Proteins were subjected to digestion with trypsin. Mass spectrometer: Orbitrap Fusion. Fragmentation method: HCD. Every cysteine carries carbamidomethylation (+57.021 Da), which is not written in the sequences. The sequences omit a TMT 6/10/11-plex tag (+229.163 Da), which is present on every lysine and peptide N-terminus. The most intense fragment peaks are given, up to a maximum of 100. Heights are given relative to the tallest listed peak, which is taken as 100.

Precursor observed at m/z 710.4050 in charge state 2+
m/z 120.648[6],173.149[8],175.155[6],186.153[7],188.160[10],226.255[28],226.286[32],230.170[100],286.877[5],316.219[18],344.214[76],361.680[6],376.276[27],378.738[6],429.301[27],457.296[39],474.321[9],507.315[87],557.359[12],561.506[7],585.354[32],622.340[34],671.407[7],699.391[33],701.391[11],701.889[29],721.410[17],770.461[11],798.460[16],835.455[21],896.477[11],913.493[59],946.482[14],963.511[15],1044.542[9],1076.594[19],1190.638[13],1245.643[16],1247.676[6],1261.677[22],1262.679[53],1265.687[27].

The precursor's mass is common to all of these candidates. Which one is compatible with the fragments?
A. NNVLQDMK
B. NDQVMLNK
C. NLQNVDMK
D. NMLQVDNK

Candidate C, NLQNVDMK. Matches among the b and y ions: 8 for A, 4 for B, 14 for C and 4 for D.

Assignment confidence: 0.99
Annotation: y1 (376.276); y2 (507.315); y3 (622.340); y4 (721.410); y5 (835.455); y6 (963.511); y7 (1076.594); b1 (344.214); b2 (457.296); b3 (585.354); b4 (699.391); b5 (798.460); b6 (913.493); b7 (1044.542); y6-NH3 (946.482); b6-NH3 (896.477); a1 (316.219); a2 (429.301); a3 (557.359); a4 (671.407); precursor-H2O++ (701.391); precursor-NH3++ (701.889); tag ion (230.170)